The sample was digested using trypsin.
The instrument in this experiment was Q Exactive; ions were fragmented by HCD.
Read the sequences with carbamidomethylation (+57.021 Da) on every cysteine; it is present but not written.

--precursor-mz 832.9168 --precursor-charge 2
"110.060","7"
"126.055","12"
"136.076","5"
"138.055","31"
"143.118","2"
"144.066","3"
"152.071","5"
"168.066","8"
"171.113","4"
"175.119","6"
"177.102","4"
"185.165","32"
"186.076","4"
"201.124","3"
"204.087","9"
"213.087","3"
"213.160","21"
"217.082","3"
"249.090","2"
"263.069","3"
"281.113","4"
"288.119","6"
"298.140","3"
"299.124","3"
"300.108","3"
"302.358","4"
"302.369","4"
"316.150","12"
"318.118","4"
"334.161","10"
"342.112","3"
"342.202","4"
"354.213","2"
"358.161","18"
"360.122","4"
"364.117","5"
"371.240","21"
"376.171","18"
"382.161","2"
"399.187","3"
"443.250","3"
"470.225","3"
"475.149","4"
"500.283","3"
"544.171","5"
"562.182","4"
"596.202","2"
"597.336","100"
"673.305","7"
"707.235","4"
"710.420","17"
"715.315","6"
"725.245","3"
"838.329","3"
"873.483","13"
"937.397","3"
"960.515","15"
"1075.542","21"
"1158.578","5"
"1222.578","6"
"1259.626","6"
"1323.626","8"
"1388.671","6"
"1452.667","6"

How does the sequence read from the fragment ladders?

Since the precursor at m/z 832.9168 has charge 2+, its neutral mass is 1663.819 Da.

Starting from water plus a proton (19.018), the y series reads from the C-terminus:
y1 175.119: +156.101 = R
y3 371.240: +196.121 = a gap (could be P + V, in either order)
y4 500.283: +129.043 = E
y5 597.336: +97.053 = P
y6 710.420: +113.084 = L/I
y7 873.483: +163.063 = Y
y8 960.515: +87.032 = S
y9 1075.542: +115.027 = D
y10 1222.578: +147.036 = M(+15.99)
y11 1323.626: +101.048 = T
y12 1452.667: +129.041 = E
Remainder from the last y ion to MH+: 212.16 = a gap (could be L/I + V, in either order)

From a start of one proton (1.007), the b ions read from the N-terminal end:
b2 213.160: +212.153 = a gap (could be L/I + V, in either order)
b3 342.202: +129.042 = E
b4 443.250: +101.048 = T

The steps fix [212.153 Da]ETM[Oxidation]DSYLPE[196.121 Da]R, where a mass stands for residues that they leave open. L = Leu or Ile.

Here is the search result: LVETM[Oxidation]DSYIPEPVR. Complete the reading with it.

Gap 212.153 -> LV (212.152)
Gap 196.121 -> PV (196.121)
The whole peptide comes to 1663.813 Da, against 1663.819 measured.

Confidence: very high
Fragment annotation: [(175.119, "y1"), (371.240, "y3"), (500.283, "y4"), (597.336, "y5"), (710.420, "y6"), (873.483, "y7"), (960.515, "y8"), (1075.542, "y9"), (1222.578, "y10"), (1323.626, "y11"), (1452.667, "y12"), (213.160, "b2"), (342.202, "b3"), (443.250, "b4"), (354.213, "y3-17"), (1158.578, "y10-64"), (1259.626, "y11-64"), (1388.671, "y12-64"), (937.397, "b8-18"), (185.165, "a2"), (249.090, "int(TM[Oxidation])"), (263.069, "int(M[Oxidation]D)"), (364.117, "int(TM[Oxidation]D)"), (136.076, "Y immonium")]